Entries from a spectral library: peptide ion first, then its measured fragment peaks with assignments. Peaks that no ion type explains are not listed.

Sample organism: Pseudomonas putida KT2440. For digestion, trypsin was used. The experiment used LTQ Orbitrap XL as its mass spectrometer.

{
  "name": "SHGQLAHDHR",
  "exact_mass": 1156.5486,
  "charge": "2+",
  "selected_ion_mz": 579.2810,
  "MZ": [101.072,110.072,175.120,197.102,225.099,312.178,313.187,410.181,467.243,635.299,846.385,933.472],
  "relInt": [4,4,28,2,70,100,4,9,4,10,9,54],
  "ion": ["immonium Q","immonium H","y1","a2","b2","y2","int QLA","b4","y8^2+","y5","b8","y8"]
}
Reliability: 99%

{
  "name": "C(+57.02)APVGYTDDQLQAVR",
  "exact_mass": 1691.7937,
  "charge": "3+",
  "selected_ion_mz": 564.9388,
  "MZ": [136.076,169.134,171.113,175.119,197.128,204.080,217.081,232.075,254.148,274.188,345.224,456.253,473.283,485.215,586.366,648.281,697.400,714.429,829.450,944.486],
  "relInt": [52,32,10,72,5,46,11,28,5,12,54,5,100,19,72,28,11,13,18,18],
  "ion": ["immonium Y","int PV-CO","int AV","y1","int PV","a2","int TD","b2","int PVG","y2","y3","y4-NH3","y4","b5","y5","b6","y6-NH3","y6","y7","y8"]
}
Reliability: 99%